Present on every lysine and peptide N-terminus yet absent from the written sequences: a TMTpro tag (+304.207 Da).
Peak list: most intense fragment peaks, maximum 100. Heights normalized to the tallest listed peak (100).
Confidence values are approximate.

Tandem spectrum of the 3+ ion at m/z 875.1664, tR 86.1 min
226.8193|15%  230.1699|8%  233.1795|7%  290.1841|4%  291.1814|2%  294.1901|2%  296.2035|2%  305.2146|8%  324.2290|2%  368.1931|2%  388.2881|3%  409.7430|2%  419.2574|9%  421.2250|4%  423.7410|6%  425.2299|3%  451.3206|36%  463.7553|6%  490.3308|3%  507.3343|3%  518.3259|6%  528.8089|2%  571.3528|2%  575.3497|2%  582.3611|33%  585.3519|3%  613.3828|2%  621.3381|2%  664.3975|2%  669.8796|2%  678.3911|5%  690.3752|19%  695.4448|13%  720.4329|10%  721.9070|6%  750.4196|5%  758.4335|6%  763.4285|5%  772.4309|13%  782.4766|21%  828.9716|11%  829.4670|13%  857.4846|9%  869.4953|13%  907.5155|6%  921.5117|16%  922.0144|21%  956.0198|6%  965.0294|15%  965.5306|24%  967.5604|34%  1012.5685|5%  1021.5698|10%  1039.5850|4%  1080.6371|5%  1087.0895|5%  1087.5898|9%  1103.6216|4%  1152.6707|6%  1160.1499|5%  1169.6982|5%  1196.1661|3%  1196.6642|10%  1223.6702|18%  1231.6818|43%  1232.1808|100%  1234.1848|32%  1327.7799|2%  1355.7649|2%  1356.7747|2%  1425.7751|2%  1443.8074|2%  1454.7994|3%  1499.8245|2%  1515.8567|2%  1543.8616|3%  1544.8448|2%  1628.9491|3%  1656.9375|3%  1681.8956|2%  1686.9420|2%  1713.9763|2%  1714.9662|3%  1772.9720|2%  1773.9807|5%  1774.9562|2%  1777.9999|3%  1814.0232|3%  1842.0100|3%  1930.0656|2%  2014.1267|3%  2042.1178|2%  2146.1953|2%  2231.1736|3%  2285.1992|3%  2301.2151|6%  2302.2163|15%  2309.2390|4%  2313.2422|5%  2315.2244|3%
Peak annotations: 451.3206 y1 +K, 582.3611 y2 +M, 695.4448 y3 +L, 782.4766 y4 +S, 967.5604 y6 +GQ, 1080.6371 y7 +L, 1454.7994 y10 +WST, 419.2574 b1 +N, 518.3259 b2 +V, 575.3497 b3 +G, 690.3752 b4 +D, 423.7410 b5^2+ +R, 528.8089 b7^2+ +PL, 1169.6982 b8 +L, 585.3519 b8^2+, 1355.7649 b9 +W, 678.3911 b9^2+, 721.9070 b10^2+ +S, 1543.8616 b11 +T, 772.4309 b11^2+, 1656.9375 b12 +L, 828.9716 b12^2+, 857.4846 b13^2+ +G, 1842.0100 b14 +Q, 921.5117 b14^2+, 965.0294 b15^2+ +S, 2042.1178 b16 +L, 1021.5698 b16^2+, 1087.0895 b17^2+ +M, 463.7553 b6-17^2+, 1039.5850 b7-17, 1152.6707 b8-17, 669.8796 b9-17^2+, 1425.7751 b10-17, 763.4285 b11-18^2+, 956.0198 b15-18^2+, 1012.5685 b16-18^2+, 490.3308 a2, 1327.7799 a9, 1515.8567 a11, 1628.9491 a12, 1814.0232 a14, 869.4953 precursor-17^3+, 324.2290 int(PLL), 305.2146 tag ion, 829.4670 b12^2+ isotope, 922.0144 b14^2+ isotope, 965.5306 b15^2+ isotope, 1087.5898 b17^2+ isotope, 1356.7747 b9 isotope
ID: NVGDRPLLWSTLGQSLMK (99%)
Precursor mass error: -1.5 ppm; Cleavages seen: 16 of 17; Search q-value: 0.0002

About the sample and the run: Digestion protease: trypsin. Tandem mass spectra were obtained on Orbitrap Fusion Lumos.